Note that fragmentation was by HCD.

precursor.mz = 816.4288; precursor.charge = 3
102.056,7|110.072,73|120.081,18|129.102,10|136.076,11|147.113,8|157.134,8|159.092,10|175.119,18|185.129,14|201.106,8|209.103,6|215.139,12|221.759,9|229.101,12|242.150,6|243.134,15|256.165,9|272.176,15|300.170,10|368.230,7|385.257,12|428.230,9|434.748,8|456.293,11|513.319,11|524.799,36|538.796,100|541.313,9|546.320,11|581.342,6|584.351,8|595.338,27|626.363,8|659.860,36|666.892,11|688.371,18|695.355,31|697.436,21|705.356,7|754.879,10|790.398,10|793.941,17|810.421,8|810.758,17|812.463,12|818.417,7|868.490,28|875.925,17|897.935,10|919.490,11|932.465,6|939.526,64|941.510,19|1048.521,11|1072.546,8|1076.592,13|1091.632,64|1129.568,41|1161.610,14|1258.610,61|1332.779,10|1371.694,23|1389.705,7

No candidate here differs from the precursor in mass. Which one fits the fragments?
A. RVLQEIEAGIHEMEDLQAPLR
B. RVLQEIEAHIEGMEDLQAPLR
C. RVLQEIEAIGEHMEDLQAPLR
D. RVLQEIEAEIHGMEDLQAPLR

Answer: B
b and y ion matches: 18 for A, 25 for B, 18 for C and 20 for D.

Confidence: 99%
Peak labels: E immonium = 102.056 | H immonium = 110.072 | y1+ = 175.119 | int. AH = 209.103 | int. EI-CO = 215.139 | int. LQ = 242.150 | int. EI = 243.134 | y3-NH3+ = 368.230 | y3+ = 385.257 | b7++ = 434.748 | y4+ = 456.293 | b9++ = 538.796 | y5+ = 584.351 | b10++ = 595.338 | b5+ = 626.363 | b11++ = 659.860 | b12++ = 688.371 | y6+ = 697.436 | y13++ = 754.879 | y14++ = 790.398 | precursor-H2O+++ = 810.421 | precursor-NH3+++ = 810.758 | y7+ = 812.463 | b14++ = 818.417 | b7+ = 868.490 | b15++ = 875.925 | b16++ = 932.465 | b8+ = 939.526 | y8+ = 941.510 | y9+ = 1072.546 | b9+ = 1076.592 | y10+ = 1129.568 | y11+ = 1258.610 | y12+ = 1371.694
Further peaks fit a co-eluting peptide: WLAGLPLQLAHLGSR, 2+, precursor 816.47. Ions: b2+ = 300.170 | b4+ = 428.230 | b5+ = 541.313 | y10+ = 1091.632 | y13+ = 1332.779